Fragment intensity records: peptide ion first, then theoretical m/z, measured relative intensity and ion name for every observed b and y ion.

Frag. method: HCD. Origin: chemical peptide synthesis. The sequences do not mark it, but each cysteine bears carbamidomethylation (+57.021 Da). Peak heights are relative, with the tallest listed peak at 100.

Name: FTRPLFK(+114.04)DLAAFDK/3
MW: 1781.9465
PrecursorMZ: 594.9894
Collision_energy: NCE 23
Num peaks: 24
147.1128 14 y1
249.1234 14 b2
262.1397 9 y2
390.2003 8 y7++
405.2245 32 b3
409.2082 16 y3
480.2453 40 y4
502.7874 96 b7++
511.2693 48 y8++
551.2824 97 y5
560.3009 61 b8++
584.8035 23 y9++
615.3613 31 b5
616.8430 46 b9++
652.3615 33 b10++
664.3665 55 y6
687.8801 13 b11++
689.8719 25 y11++
762.4297 60 b6
767.9225 40 y12++
779.3934 100 y7
818.4463 43 y13++
818.9277 49 b13++
1021.5313 11 y8

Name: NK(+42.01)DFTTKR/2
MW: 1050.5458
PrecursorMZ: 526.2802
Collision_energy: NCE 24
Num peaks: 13
175.1190 16 y1
285.1557 57 b2
303.2139 4 y2
400.1827 21 b3
404.2616 7 y3
469.2587 38 y7++
505.3093 14 y4
547.2511 4 b4
648.2988 4 b5
652.3777 32 y5
767.4046 100 y6
877.4414 2 b7
937.5101 2 y7

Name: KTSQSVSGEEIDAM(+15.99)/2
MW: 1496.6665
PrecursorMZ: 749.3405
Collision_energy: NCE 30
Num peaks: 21
166.0532 100 y1
230.1499 2 b2
237.0903 58 y2
352.1173 34 y3
445.2405 5 b4
452.7222 2 b9++
465.2014 10 y4
517.2435 5 b10++
532.2725 4 b5
573.7855 2 b11++
594.2440 4 y5
631.3409 22 b6
718.3730 9 b7
775.3945 4 b8
780.3080 1 y7
867.3400 4 y8
904.4371 17 b9
1033.4796 34 b10
1146.5637 27 b11
1261.5907 29 b12
1332.6278 16 b13

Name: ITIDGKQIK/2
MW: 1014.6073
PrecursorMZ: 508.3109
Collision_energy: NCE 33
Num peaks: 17
147.1128 19 y1
215.1390 49 b2
260.1969 5 y2
287.1896 3 y5++
344.7030 8 y6++
388.2554 12 y3
401.2451 23 y7++
443.2500 4 b4
451.7689 41 y8++
516.3504 4 y4
573.3719 47 y5
628.3665 3 b6
688.3988 100 y6
756.4250 13 b7
801.4828 79 y7
869.5091 2 b8
902.5306 50 y8

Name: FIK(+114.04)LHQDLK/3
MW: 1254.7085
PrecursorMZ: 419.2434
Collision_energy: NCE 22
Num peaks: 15
147.1128 9 y1
260.1969 54 y2
261.1598 15 b2
320.6743 2 y5++
375.2238 1 y3
377.2163 9 y6++
441.2532 3 b6++
498.2853 100 y7++
498.7667 85 b7++
503.2824 10 y4
554.8273 41 y8++
616.3817 1 b4
640.3413 6 y5
753.4406 5 b5
996.5261 1 b7

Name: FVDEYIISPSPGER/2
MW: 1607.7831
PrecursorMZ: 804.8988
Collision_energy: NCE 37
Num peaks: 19
175.1190 18 y1
247.1441 17 b2
361.1830 1 y3
362.1711 26 b3
365.1799 5 y7++
458.2358 20 y4
491.2137 12 b4
545.2678 5 y5
624.3170 3 y11++
642.3206 60 y6
654.2770 7 b5
729.3526 93 y7
767.3610 1 b6
842.4366 100 y8
955.5208 55 y9
1118.5841 24 y10
1247.6266 9 y11
1248.6146 4 b11
1362.6536 17 y12

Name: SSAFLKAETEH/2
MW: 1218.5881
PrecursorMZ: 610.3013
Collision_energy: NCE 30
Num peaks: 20
156.0768 100 y1
175.0713 10 b2
246.1084 29 b3
285.1194 10 y2
386.1670 14 y3
393.1768 33 b4
414.2165 10 y7++
487.7507 29 y8++
506.2609 14 b5
515.2096 10 y4
523.2693 38 y9++
566.7853 19 y10++
586.2467 48 y5
705.3930 10 b7
714.3417 57 y6
827.4258 38 y7
834.4356 10 b8
974.4942 14 y8
1045.5312 10 y9
1064.5259 14 b10